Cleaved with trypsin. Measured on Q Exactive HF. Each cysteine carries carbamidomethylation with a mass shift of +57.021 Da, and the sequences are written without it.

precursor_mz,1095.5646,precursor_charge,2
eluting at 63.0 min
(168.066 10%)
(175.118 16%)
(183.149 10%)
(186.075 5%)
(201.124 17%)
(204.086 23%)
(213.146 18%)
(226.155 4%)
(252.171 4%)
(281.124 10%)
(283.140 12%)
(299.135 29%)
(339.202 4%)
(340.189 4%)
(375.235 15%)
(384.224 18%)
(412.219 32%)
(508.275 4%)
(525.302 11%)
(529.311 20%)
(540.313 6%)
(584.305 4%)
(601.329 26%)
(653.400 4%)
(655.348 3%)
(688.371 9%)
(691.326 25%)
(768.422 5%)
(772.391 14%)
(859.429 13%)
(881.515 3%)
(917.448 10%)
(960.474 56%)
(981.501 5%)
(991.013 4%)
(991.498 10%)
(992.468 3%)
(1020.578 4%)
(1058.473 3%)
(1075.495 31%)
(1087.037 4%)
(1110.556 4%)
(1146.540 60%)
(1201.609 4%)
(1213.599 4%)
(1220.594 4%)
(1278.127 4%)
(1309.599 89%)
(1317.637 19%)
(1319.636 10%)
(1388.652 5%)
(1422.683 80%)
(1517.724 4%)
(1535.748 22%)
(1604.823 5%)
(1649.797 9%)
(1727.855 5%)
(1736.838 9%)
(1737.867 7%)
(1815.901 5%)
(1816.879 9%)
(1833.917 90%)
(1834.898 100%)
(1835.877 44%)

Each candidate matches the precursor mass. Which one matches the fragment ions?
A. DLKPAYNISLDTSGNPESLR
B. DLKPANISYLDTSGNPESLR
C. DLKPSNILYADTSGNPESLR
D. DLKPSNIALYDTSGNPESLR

C fits best. Matching b and y ions: 14 for A, 13 for B, 20 for C and 17 for D.

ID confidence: 0.90
Ion assignments:
y_1 175.118
a_2 201.124
KP internal 226.155
PSN-H2O internal 281.124
PSN internal 299.135
b_3-H2O 339.202
b_3-NH3 340.189
y_3 375.235
PSNI internal 412.219
PSNIL internal 525.302
y_5-NH3 584.305
y_5 601.329
b_6 655.348
b_7 768.422
y_7 772.391
y_8 859.429
b_8 881.515
y_17++ 917.448
y_9 960.474
y_18++ 981.501
y_10-NH3 1058.473
y_10 1075.495
p-NH3++ 1087.037
y_11 1146.540
b_11-NH3 1213.599
y_12 1309.599
y_13 1422.683
y_14 1535.748
y_15 1649.797
y_16 1736.838
b_17 1815.901
y_17-NH3 1816.879
y_17 1833.917